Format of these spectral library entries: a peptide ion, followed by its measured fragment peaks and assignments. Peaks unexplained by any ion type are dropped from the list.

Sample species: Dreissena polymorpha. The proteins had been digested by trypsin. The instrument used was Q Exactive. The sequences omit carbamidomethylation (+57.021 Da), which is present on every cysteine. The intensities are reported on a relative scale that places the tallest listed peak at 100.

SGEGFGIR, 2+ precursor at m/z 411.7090
m/z 60.045 intensité 42 <a1>
m/z 84.045 intensité 22 <immonium E-H2O>
m/z 86.097 intensité 100 <immonium L/I>
m/z 102.055 intensité 67 <immonium E>
m/z 117.066 intensité 34 <a2>
m/z 120.081 intensité 46 <immonium F>
m/z 143.117 intensité 4 <internal GI-CO>
m/z 145.061 intensité 49 <b2>
m/z 158.092 intensité 11 <y1-NH3>
m/z 159.076 intensité 10 <internal GE-CO>
m/z 171.112 intensité 4 <internal GI>
m/z 175.119 intensité 60 <y1>
m/z 187.071 intensité 20 <internal GE>
m/z 246.650 intensité 4 <y4 2+>
m/z 256.091 intensité 3 <b3-H2O>
m/z 271.178 intensité 8 <y2-NH3>
m/z 274.103 intensité 4 <b3>
m/z 288.203 intensité 16 <y2>
m/z 328.199 intensité 5 <y3-NH3>
m/z 345.225 intensité 44 <y3>
m/z 492.295 intensité 15 <y4>
m/z 532.283 intensité 4 <y5-NH3>
m/z 549.314 intensité 87 <y5>
m/z 660.344 intensité 4 <y6-H2O>
m/z 678.352 intensité 12 <y6>
m/z 735.373 intensité 5 <y7>
Confidence in the match: confident, 99%